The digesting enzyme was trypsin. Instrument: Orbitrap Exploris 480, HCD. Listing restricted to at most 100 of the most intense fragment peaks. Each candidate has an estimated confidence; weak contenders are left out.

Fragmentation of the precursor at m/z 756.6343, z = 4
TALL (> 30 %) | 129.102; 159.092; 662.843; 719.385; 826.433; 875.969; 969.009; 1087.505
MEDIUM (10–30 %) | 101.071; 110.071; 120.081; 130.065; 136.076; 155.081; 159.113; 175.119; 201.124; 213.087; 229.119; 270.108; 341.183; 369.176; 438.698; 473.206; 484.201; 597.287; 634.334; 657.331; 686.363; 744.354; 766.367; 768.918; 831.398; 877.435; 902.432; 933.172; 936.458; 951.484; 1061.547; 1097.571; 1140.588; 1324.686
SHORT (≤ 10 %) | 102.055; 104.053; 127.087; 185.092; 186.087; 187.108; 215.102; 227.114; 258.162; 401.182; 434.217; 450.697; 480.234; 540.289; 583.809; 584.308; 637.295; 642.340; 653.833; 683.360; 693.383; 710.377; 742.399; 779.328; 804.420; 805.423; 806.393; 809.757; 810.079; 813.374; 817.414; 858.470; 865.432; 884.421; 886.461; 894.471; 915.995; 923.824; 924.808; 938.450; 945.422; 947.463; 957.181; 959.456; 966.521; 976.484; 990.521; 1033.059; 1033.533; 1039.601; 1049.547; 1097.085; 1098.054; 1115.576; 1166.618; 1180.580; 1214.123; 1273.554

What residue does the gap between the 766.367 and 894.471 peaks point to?
They sit 128.104 apart, and that matches lysine (K) (residue mass 128.095).

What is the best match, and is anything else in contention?
DPGVDLFSAGQWVDVIGTSKGKGFQGAMR, probability 95%

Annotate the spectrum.
101.07: immonium Q, 104.05: immonium M, 120.08: immonium F, 127.09: internal PG-28, 155.08: internal PG, 159.09: immonium W, 175.12: y1, 185.09: a2, 186.09: internal GQ, 187.11: internal VD-28, 201.12: internal DL-28, 213.09: b2, 215.10: internal VD, 229.12: internal DL, 270.11: b3, 341.18: a4, 369.18: b4, 401.18: internal WVD, 434.22: y4, 484.20: b5, 540.29: y10^2+, 583.81: y11^2+, 584.31: y17^3+, 597.29: b6, 634.33: y12^2+, 653.83: y13-18^2+, 662.84: y13^2+, 710.38: y14-18^2+, 719.39: y14^2+, 744.35: b7, 766.37: y7, 768.92: y15^2+, 809.76: y23^3+, 813.37: b8-18, 817.41: y16-18^2+, 826.43: y16^2+, 831.40: b8, 875.97: y17^2+, 877.44: y8-17, 884.42: b9-18, 894.47: y8, 902.43: b9, 951.48: y9, 959.46: b10, 969.01: y18^2+, 1061.55: y20^2+, 1087.51: b11, 1097.09: y21^2+, 1140.59: y22^2+, 1166.62: y11, 1214.12: y23^2+, 1324.69: y13

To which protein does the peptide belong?
Large ribosomal subunit protein uL3 (rplC, B2UMU0), residues 98 to 126.

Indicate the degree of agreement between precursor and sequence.
Taking 756.6315 as the calculated m/z, the error equals +3.6 ppm.